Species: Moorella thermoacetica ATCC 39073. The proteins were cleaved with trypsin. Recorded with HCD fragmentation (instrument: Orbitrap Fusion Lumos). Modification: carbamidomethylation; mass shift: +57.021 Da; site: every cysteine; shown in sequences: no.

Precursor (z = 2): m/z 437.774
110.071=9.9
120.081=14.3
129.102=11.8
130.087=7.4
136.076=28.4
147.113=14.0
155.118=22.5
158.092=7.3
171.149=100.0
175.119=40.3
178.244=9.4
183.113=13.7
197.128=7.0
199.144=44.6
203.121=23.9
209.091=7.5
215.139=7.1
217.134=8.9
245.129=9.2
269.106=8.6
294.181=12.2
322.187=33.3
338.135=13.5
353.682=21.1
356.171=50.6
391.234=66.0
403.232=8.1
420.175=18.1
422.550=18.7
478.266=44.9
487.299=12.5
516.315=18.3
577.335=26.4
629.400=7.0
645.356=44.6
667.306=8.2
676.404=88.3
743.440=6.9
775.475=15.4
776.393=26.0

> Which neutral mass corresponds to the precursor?
Taking the proton mass 1.00728 off the m/z and then multiplying by 2 gives 873.533 Da.

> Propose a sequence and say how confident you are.
1. VVVVSPFK | 0.99

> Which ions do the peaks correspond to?
a2	171.149
y6	676.404
y3	391.234
y4	478.266
b2	199.144
y5	577.335
y7	775.475
imm. F	120.081
y1	147.113
y2	294.181
y1-H2O	129.102
internal PF	245.129
internal PF-CO	217.134
y1-NH3	130.087
Likely also present: VMELLDR, 2+, precursor 438.24. Ions: y1 175.119, y3 403.232, y4 516.315, y5 645.356, y6 776.393